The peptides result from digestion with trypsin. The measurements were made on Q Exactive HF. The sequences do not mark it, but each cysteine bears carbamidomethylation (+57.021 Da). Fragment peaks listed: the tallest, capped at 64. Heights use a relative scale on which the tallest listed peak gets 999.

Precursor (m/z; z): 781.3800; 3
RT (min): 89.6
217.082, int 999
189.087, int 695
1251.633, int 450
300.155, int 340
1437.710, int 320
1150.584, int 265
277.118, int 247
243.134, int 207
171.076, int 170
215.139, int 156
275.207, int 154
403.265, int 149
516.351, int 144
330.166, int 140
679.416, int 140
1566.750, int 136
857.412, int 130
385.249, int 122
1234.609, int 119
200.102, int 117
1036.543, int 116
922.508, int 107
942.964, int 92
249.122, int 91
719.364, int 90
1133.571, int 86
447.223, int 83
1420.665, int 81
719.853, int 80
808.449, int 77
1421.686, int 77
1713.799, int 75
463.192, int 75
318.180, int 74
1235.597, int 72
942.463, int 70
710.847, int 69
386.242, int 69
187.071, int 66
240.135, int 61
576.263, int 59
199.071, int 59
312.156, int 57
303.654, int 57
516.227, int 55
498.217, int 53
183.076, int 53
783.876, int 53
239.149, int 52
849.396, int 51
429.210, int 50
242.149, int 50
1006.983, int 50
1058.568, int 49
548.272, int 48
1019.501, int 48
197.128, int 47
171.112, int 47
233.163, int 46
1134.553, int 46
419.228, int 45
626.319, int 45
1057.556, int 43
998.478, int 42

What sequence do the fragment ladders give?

Charge 3+ and m/z 781.3800 put the neutral mass of the precursor at 2341.118 Da.

The y-ion series, read from the C-terminus, with a start of 19.018 (water plus a proton):
y2 275.207: +256.189 = tentatively K + K
y3 403.265: +128.058 = Q
y4 516.351: +113.086 = L/I
y5 679.416: +163.065 = Y
y6 808.449: +129.033 = E
y7 922.508: +114.059 = N
y8 1036.543: +114.035 = N
y9 1150.584: +114.041 = N
y10 1251.633: +101.049 = T
y11 1437.710: +186.077 = W
y12 1566.750: +129.040 = E
y13 1713.799: +147.049 = F
From the final y ion to the full peptide (MH+): 628.33 = an unresolved gap

We read the b series from the N-terminus, starting from a proton (1.007):
b2 217.082: +216.075 = possibly D + T, or E + S
b3 330.166: +113.084 = L/I
b(n) 516.227: +186.061 = possibly W, or A + D, or E + G

The complement of y 1713.799 lies 113.11 from b 516.227: L/I

Putting the steps together: [216.075]L[186.061]LFEWTNNNEYLQ[256.189]. This is not a full sequence. Any L could be I.

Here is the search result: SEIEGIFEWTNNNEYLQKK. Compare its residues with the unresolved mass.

Gap 216.075 -> SE (216.075)
Gap 186.061 -> EG (186.064)
Gap 256.189 -> KK (256.190)
The peptide's calculated mass is 2341.123 Da.

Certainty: 99%
Fragment assignments: 217.082 (b2); 189.087 (a2); 1251.633 (y10); 300.155 (int IEG); 1437.710 (y11); 1150.584 (y9); 277.118 (int FE); 243.134 (int EI); 215.139 (int EI-CO); 275.207 (y2); 403.265 (y3); 516.351 (y4); 330.166 (b3); 679.416 (y5); 1566.750 (y12); 857.412 (y13++); 1234.609 (y10-NH3); 1036.543 (y8); 922.508 (y7); 942.964 (y15++ 13C); 249.122 (int FE-CO); 719.364 (y11++); 1133.571 (y9-NH3); 447.223 (int EGIF); 808.449 (y6); 1713.799 (y13); 318.180 (int GIF); 942.463 (y15++); 710.847 (y11-NH3++); 386.242 (y3-NH3); 187.071 (int EG); 199.071 (b2-H2O); 312.156 (b3-H2O); 516.227 (b5); 498.217 (b5-H2O); 783.876 (y12++); 242.149 (int LQ); 1006.983 (y16++); 1019.501 (y8-NH3); 171.112 (int GI); 626.319 (y10++); 998.478 (y16-NH3++)